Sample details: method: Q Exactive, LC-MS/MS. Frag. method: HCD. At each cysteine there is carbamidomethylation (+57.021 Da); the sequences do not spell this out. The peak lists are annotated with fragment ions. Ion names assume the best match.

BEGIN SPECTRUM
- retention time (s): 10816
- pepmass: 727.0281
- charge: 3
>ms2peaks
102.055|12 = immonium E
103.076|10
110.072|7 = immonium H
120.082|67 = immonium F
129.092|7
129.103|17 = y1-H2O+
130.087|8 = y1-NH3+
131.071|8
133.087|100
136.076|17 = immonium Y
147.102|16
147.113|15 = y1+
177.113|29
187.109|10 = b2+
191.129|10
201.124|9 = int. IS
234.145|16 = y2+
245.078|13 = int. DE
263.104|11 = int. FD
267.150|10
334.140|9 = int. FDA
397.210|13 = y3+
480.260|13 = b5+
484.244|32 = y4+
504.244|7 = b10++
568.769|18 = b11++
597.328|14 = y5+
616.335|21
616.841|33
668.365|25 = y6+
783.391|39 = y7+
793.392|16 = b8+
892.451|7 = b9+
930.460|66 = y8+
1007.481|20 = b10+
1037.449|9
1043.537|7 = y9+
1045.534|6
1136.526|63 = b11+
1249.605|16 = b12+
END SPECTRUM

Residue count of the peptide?
20 residues in total.

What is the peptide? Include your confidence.
VSVGHPSEVDEIFDAISYSK - 99%

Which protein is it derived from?
Puromycin-sensitive aminopeptidase-like protein (NPEPPSL1, A6NEC2), residues 421 to 440 (not unique: other genes encoding it, 1).

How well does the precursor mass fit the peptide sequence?
The error is +6.6 ppm relative to the theoretical m/z of 727.0233.

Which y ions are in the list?
y1, y2, y3, y4, y5, y6, y7, y8 and y9.

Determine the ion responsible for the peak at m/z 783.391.
It is y7+ at m/z 783.391: the last 7 residues (DAISYSK), charge 1+.